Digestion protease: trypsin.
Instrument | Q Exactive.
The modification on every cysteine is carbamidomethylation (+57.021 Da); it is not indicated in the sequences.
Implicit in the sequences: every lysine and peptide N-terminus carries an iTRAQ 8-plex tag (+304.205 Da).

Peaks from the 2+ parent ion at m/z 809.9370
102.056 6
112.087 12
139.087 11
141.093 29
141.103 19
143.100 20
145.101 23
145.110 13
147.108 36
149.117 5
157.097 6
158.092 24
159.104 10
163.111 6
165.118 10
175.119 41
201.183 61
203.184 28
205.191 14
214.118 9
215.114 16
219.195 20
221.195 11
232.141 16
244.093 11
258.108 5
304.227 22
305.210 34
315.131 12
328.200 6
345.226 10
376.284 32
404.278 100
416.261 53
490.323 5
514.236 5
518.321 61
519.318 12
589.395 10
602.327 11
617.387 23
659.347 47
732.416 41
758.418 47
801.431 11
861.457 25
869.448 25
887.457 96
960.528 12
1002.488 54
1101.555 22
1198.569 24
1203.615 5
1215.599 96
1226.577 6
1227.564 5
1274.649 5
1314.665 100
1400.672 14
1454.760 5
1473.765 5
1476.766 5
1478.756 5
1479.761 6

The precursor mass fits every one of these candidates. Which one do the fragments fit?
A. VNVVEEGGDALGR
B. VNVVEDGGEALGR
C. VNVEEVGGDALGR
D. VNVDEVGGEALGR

VNVDEVGGEALGR, choice D. Matched b and y ions: 12 for A, 15 for B, 12 for C and 19 for D.

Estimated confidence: 99%
Interpreted peaks: imm E = 102.056, imm R-NH3 = 112.087, internal VG = 157.097, y(1)-NH3 = 158.092, y(1) = 175.119, internal NV = 214.118, y(2)-NH3 = 215.114, y(2) = 232.141, internal GGE = 244.093, internal GEA = 258.108, cleaved tag = 305.210, internal GGEA = 315.131, y(3)-NH3 = 328.200, y(3) = 345.226, a(1) = 376.284, b(1) = 404.278, y(4) = 416.261, a(2) = 490.323, b(2) = 518.321, a(3) = 589.395, y(6) = 602.327, b(3) = 617.387, y(7) = 659.347, b(4) = 732.416, y(8) = 758.418, p-NH3^2 = 801.431, b(5) = 861.457, y(9)-H2O = 869.448, y(9) = 887.457, b(6) = 960.528, y(10) = 1002.488, y(11) = 1101.555, y(12)-NH3 = 1198.569, b(9) = 1203.615, y(12) = 1215.599, b(10) = 1274.649